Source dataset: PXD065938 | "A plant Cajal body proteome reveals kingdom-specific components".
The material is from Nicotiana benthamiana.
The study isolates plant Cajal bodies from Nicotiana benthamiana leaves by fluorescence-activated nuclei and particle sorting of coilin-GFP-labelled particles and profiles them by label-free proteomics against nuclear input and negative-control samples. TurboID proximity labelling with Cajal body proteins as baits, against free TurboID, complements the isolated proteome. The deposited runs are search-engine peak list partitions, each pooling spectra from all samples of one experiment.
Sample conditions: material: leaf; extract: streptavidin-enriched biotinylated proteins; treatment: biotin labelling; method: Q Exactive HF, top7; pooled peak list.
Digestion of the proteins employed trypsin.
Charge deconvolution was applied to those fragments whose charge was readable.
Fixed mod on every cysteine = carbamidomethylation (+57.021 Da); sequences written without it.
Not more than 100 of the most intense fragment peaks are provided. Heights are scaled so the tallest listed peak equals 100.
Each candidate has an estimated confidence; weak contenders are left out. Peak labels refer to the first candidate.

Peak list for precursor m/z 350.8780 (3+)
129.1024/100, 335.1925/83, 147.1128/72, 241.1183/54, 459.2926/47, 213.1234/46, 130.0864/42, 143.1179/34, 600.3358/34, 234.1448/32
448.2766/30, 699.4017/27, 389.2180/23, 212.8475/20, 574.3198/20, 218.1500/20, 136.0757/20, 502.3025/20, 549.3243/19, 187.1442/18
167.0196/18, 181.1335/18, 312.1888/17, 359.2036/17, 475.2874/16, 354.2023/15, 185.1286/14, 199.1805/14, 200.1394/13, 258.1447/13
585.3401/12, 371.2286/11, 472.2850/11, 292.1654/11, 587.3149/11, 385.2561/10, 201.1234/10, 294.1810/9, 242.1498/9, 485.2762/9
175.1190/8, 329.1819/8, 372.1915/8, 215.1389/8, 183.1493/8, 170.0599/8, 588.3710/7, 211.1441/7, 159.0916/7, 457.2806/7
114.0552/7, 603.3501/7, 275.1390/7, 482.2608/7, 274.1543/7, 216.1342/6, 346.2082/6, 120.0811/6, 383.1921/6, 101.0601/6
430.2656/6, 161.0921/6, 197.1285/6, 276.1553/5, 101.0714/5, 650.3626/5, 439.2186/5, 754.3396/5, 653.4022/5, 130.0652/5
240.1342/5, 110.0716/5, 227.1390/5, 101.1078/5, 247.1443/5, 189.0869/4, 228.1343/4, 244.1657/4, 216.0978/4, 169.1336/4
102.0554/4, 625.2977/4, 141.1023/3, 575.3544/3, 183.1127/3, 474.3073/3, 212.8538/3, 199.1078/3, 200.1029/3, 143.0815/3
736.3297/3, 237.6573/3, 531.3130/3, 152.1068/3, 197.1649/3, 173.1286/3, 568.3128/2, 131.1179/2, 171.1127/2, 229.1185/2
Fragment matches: y1-H2O+ at 129.1024 | y3+ at 335.1925 | y1+ at 147.1128 | y1-NH3+ at 130.0864 | y2+ at 234.1448 | y4+ at 448.2766 | b6-NH3+ at 699.4017 | b3+ at 389.2180 | immonium Y at 136.0757 | b4+ at 502.3025 | y5+ at 549.3243 | b5-H2O+ at 585.3401 | y7-H2O++ at 371.2286 | b2+ at 292.1654 | b4-NH3+ at 485.2762 | b3-NH3+ at 372.1915 | b5+ at 603.3501 | b2-NH3+ at 275.1390 | b2-H2O+ at 274.1543 | y2-H2O+ at 216.1342 | y4-H2O+ at 430.2656 | a1+ at 101.1078 | a5+ at 575.3544 | a4+ at 474.3073 | y5-H2O+ at 531.3130
Leading candidate: KYPLTITSK (99%)
Mass error: +0.1 ppm
Bond coverage: 7 of 8
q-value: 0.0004
Order taken from the database: K1-Y2